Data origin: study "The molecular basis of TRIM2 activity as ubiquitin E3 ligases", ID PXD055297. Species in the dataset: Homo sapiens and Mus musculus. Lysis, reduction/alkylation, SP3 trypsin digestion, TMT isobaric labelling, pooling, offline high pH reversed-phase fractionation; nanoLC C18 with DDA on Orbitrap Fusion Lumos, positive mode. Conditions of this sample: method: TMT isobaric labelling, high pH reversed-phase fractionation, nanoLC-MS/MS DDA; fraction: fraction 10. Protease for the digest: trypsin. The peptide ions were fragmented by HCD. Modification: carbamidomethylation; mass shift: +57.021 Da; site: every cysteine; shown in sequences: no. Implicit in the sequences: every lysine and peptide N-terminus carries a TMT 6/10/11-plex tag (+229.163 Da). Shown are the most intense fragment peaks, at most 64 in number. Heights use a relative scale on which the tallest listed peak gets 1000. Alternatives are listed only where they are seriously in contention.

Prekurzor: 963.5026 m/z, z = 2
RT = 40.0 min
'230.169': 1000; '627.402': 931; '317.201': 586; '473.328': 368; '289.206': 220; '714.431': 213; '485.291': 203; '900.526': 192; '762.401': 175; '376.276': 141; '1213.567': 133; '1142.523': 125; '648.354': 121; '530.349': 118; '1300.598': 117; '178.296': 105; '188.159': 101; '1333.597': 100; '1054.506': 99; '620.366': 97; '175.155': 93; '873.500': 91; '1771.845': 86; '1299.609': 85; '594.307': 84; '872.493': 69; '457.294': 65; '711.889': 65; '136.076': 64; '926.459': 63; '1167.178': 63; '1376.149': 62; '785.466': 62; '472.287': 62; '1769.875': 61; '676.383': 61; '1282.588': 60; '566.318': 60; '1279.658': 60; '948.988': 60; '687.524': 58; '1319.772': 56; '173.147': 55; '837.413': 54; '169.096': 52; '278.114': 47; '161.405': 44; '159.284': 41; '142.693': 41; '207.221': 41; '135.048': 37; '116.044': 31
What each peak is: 376.276 -> y1 +K, 473.328 -> y2 +P, 530.349 -> y3 +G, 627.402 -> y4 +P, 714.431 -> y5 +S, 785.466 -> y6 +A, 872.493 -> y7 +S, 317.201 -> b1 +S, 485.291 -> b3 +PA, 648.354 -> b4 +Y, 762.401 -> b5 +N, 1054.506 -> b7 +YE, 1299.609 -> b10 +SAS, 1282.588 -> b10-NH3, 289.206 -> a1, 457.294 -> a3, 169.096 -> int PA, 278.114 -> int YN, 136.076 -> imm(Y), 230.169 -> cleaved tag
Matches: {"SPAYNYESASPGPK": 0.99}
Mods: only the fixed ones; Matched intensity: 66%; Cleavages seen: 11 of 13; Source protein: Protein SLX4IP (Slx4ip, Q9D7Y9); Position in protein: 268-281; Species: Mus musculus; Precursor neutral mass: 1924.991 Da; Residues the ladder does not order: P2-A3, Y6-E7